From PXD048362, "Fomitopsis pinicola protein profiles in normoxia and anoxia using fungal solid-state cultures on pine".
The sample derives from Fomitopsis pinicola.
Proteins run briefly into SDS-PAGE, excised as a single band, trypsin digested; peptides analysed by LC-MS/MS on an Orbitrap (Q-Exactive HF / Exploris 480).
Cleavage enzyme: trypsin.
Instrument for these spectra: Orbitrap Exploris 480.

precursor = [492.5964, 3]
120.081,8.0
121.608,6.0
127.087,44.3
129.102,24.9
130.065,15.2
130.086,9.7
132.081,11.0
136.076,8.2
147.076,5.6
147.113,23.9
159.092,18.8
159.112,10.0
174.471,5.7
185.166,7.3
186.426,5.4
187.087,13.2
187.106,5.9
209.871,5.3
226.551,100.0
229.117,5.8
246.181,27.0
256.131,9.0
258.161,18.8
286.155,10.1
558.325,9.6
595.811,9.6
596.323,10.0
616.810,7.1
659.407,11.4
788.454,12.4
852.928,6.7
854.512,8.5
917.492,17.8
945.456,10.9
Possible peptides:
- VWSSVEEAVKDVK, probability 0.99
Theoretical neutral mass: 1474.7668 Da
Share of listed intensity explained: 37%
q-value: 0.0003
Protein: Succinyl-CoA:3-ketoacid-coenzyme A transferase (FOMPIDRAFT_158854, S8EPL1)
Residues: 44-56
Neutral mass: 1474.767 Da
Order not fixed by the main ion series: V1-W2, S3-V5, A8-D11
Marked peaks:
129.102  y1-18
130.086  y1-17
147.113  y1
159.092  immonium W
246.181  y2
258.161  a2
286.155  b2
595.811  y11^2
659.407  y6
788.454  y7
917.492  y8